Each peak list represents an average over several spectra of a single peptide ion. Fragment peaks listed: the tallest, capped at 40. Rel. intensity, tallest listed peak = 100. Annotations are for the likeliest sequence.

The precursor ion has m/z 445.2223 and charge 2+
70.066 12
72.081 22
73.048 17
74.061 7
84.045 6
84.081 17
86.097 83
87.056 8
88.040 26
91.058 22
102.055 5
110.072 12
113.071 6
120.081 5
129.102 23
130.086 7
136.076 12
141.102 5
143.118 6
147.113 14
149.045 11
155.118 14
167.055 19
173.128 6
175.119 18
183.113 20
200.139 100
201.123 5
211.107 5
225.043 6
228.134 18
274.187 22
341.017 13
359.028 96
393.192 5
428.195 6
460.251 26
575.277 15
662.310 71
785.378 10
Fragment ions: y1 +R = 175.119; y2 +V = 274.187; y4 +GE = 460.251; y5 +D = 575.277; y6 +S = 662.310; b2 +NL = 228.134; b2-NH3 = 211.107; a1 = 87.056; a2 = 200.139; internal LS-CO = 173.128; internal LS-H2O = 183.113; internal LS = 201.123; imm V = 72.081; imm E-H2O = 84.045; imm L/I = 86.097; imm D = 88.040; imm E = 102.055
Call: NLSDGEVR 0.99
Modified residues: none
Theoretical neutral mass: 888.4301 Da
Matched intensity: 57%
Cleavages seen: 5 of 7
Taxon: Escherichia coli
Order taken from the database: N1-L2, G5-E6

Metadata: Sample: Escherichia coli. Fragmentation by HCD.